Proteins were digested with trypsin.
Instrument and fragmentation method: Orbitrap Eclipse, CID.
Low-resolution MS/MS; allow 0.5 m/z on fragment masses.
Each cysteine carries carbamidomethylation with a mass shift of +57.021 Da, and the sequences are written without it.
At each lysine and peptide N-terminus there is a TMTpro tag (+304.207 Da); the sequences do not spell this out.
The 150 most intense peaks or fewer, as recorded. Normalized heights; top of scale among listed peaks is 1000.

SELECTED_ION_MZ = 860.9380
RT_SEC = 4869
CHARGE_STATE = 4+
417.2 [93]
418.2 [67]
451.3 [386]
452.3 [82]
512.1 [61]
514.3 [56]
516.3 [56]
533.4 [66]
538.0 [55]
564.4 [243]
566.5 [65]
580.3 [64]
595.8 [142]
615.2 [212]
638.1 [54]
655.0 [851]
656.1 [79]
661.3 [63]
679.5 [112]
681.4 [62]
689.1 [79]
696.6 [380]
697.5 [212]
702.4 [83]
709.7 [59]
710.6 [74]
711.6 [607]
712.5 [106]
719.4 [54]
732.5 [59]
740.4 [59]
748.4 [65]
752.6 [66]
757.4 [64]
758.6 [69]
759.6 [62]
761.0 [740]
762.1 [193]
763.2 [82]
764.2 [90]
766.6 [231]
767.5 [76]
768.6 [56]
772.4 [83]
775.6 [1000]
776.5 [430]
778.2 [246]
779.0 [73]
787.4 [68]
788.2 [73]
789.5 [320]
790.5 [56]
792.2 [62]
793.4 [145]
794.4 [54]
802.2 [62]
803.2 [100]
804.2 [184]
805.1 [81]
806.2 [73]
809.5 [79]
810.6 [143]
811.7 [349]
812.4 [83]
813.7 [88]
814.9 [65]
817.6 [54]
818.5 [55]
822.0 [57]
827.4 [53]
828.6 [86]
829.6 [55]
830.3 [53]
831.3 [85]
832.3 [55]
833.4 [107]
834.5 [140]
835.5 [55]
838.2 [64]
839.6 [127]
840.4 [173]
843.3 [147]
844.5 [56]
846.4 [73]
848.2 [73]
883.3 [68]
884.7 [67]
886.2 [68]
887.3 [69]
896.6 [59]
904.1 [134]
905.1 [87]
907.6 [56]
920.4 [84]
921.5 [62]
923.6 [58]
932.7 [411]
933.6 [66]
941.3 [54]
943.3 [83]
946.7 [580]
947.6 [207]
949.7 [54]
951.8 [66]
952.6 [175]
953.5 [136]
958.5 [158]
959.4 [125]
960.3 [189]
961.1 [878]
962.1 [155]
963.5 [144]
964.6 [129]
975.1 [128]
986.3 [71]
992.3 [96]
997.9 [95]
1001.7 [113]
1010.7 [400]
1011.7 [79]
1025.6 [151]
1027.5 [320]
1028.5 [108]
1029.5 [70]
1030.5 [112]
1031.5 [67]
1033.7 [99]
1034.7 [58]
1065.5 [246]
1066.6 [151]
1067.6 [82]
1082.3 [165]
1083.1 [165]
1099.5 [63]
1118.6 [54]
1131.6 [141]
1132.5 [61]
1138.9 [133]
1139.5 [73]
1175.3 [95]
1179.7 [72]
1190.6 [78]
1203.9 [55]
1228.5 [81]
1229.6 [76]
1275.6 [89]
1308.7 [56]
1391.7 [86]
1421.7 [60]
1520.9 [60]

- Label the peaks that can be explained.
  y1 (451.3), y2 (564.4), y3 (679.5), y4 (793.4), y11^2 (775.6), y13^2 (904.1), y14^2 (932.7), y15^2 (961.1), y16^2 (1010.7), y18^2 (1131.6), b2 (533.4), b4 (789.5), b5 (952.6), b6 (1065.5), b8 (1308.7), b8^2 (655.0), b9 (1421.7), b9^2 (711.6), b10 (1520.9), b10^2 (761.0), b14^2 (946.7), b4-NH3 (772.4), y1 iso1 (452.3), b4 iso1 (790.5), y4 iso1 (794.4), b5 iso1 (953.5), b6 iso1 (1066.6)

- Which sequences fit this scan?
  IDQQYLNEIVGGQEPGEEDTQNDLK (very high)

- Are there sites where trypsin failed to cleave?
  None were missed.

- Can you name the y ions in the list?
  y1, y2, y3, y4, y11, y13, y14, y15, y16 and y18.

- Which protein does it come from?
  Pre-mRNA-splicing factor 18 (PRPF18, Q99633), residues 134 to 158.

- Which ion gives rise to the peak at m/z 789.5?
  m/z 789.5 represents b4, namely the first 4 residues (IDQQ), charge 1+.